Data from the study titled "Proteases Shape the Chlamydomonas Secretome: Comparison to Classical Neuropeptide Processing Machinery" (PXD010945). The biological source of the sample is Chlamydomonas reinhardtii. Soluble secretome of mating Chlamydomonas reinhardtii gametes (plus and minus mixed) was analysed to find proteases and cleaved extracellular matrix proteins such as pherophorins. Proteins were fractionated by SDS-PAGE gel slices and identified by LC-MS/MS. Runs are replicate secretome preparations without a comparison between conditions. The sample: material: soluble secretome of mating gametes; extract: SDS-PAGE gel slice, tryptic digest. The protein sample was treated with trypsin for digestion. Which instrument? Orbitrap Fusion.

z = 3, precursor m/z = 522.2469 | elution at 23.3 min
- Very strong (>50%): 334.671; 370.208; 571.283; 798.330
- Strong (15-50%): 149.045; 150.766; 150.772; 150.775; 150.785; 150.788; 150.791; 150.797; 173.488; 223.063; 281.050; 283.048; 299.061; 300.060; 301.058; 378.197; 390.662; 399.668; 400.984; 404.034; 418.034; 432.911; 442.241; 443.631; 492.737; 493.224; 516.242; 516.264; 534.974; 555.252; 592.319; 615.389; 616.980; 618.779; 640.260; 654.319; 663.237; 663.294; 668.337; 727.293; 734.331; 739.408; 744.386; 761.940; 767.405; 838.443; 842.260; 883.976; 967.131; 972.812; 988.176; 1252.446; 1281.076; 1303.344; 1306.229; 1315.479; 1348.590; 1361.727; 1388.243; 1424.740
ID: IGRDEPVASM[Oxidation]DSSGK 99%
PTMs: oxidation on M10
Molecular formula: C62H105N19O26S
Calculated monoisotopic mass: 1563.7199 Da
Precursor mass error: -0.6 ppm
Intensity explained: 38%
Cleavages seen: 8 of 14
Explained peaks: b6²⁺ = 334.671, y4 = 378.197, y8-H2O²⁺ = 390.662, y8²⁺ = 399.668, b4 = 442.241, y5 = 493.224, precursor-H2O³⁺ = 516.242, b5 = 571.283, y6 = 640.260, y7-CH4SO = 663.294, b6 = 668.337, y7 = 727.293, y8-CH4SO = 734.331, a7 = 739.408, b7 = 767.405, y8 = 798.330, b8 = 838.443